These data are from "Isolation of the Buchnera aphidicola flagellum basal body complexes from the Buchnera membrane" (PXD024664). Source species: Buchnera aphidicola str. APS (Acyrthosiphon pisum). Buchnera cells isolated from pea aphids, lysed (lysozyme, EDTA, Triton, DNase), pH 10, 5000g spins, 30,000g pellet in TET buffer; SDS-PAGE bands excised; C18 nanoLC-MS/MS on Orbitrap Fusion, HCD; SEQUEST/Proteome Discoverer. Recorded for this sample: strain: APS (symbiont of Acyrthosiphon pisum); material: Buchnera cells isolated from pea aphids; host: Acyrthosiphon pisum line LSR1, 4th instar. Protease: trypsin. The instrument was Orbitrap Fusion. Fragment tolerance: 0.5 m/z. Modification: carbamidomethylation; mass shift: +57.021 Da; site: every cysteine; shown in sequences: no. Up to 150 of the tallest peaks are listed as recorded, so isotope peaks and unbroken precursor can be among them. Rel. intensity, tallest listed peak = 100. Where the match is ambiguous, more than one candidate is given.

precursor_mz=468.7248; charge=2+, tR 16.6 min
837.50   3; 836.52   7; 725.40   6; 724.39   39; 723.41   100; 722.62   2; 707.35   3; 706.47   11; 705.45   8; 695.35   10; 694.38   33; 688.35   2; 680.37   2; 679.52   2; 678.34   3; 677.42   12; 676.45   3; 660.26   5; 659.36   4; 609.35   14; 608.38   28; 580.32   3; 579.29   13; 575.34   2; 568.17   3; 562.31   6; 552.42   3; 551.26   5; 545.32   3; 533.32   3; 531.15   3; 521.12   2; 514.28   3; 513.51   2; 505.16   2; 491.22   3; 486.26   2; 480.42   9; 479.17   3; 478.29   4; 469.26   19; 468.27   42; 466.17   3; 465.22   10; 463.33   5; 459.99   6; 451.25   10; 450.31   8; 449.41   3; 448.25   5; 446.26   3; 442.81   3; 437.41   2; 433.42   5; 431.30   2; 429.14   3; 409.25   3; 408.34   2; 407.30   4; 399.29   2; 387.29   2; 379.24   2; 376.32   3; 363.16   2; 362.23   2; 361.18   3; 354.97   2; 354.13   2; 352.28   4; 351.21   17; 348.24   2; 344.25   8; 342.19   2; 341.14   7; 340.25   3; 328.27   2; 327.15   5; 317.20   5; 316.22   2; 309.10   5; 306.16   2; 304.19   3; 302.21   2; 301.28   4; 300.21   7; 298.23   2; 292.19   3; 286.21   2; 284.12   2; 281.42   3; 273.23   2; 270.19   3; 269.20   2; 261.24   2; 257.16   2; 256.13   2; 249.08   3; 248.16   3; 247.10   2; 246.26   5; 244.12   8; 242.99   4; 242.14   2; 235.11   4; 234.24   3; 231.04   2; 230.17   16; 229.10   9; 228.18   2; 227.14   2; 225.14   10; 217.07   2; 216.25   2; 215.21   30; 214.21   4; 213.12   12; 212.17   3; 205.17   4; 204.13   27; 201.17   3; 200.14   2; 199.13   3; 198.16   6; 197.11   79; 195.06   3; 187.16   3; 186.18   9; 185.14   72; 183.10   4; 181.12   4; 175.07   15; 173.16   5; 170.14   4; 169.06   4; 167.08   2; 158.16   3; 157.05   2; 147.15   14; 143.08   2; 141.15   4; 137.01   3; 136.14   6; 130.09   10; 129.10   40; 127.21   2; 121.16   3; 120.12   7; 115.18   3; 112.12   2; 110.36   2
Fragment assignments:
147.15	y1+
204.13	y2+
351.21	y3+
465.22	y4+
579.29	y5+
694.38	y6+
129.10	y1-H2O+
225.14	b2-H2O+
215.21	a2+
120.12	immonium F
352.28	y3+ isotope
466.17	y4+ isotope
580.32	y5+ isotope
695.35	y6+ isotope
Rank 1: EIDNNFGK
Confidence: firm
Modified residues: none
Calculated monoisotopic mass: 935.4349 Da
Precursor error: +0.2 ppm
Intensity explained: 20%
Bond coverage: 6 of 7
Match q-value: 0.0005
From protein: Flagellar P-ring protein (flgI, P57426)